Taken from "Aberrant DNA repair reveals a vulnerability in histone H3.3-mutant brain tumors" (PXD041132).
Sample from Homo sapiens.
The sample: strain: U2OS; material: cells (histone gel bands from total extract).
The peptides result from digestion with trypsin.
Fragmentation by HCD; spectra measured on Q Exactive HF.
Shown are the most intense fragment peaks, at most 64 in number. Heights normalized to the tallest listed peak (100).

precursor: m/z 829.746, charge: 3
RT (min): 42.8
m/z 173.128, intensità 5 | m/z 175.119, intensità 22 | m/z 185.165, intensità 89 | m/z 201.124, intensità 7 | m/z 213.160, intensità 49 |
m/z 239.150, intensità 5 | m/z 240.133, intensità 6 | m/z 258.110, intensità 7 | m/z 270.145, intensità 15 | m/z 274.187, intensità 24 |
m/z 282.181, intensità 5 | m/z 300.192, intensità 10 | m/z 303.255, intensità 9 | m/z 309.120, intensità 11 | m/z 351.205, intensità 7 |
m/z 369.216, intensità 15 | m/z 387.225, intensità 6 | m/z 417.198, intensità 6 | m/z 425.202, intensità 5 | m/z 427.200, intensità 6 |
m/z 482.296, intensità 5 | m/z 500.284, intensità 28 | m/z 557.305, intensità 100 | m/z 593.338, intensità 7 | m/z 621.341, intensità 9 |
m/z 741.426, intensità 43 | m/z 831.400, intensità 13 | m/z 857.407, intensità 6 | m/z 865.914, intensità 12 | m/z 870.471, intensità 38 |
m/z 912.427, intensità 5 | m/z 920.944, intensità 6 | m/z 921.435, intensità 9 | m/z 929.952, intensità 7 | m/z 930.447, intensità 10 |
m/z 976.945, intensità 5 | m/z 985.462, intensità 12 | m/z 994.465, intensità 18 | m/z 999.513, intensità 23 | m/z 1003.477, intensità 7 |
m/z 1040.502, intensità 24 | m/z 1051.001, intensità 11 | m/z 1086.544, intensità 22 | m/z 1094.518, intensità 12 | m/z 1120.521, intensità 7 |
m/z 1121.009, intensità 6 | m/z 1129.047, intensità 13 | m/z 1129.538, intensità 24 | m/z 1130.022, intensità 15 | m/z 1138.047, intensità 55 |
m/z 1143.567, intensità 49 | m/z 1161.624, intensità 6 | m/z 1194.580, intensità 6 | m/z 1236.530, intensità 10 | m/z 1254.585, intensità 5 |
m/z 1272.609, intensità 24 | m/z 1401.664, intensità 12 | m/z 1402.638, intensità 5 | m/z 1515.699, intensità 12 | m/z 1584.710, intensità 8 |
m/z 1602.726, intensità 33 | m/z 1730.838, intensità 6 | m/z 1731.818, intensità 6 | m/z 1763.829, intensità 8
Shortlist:
- VLSSIEQKSNEEGSEEK(prop)GPEVR [fairly high]
Formula: C103H171N29O42
Monoisotopic mass: 2486.2136 Da
Intensity explained: 73%
Backbone bonds with an ion: 18 of 21
Protein's organism: Homo sapiens
Interpreted peaks:
* 173.128 = internal LS-CO
* 175.119 = y1
* 185.165 = a2
* 201.124 = internal LS
* 213.160 = b2
* 258.110 = internal EQ
* 274.187 = y2
* 282.181 = b3-H2O
* 300.192 = b3
* 369.216 = b4-H2O
* 387.225 = b4
* 417.198 = internal SSIE
* 482.296 = b5-H2O
* 500.284 = y4
* 557.305 = y5
* 741.426 = y6
* 857.407 = y15-NH3²⁺
* 865.914 = y15²⁺
* 870.471 = y7
* 920.944 = y16-H2O²⁺
* 921.435 = y16-NH3²⁺
* 929.952 = y16²⁺
* 930.447 = y16²⁺ isotope
* 999.513 = y8
* 1051.001 = y18²⁺
* 1086.544 = y9
* 1094.518 = y19²⁺
* 1138.047 = y20²⁺
* 1143.567 = y10
* 1194.580 = y21²⁺
* 1272.609 = y11
* 1515.699 = y13
* 1584.710 = y14-H2O
* 1602.726 = y14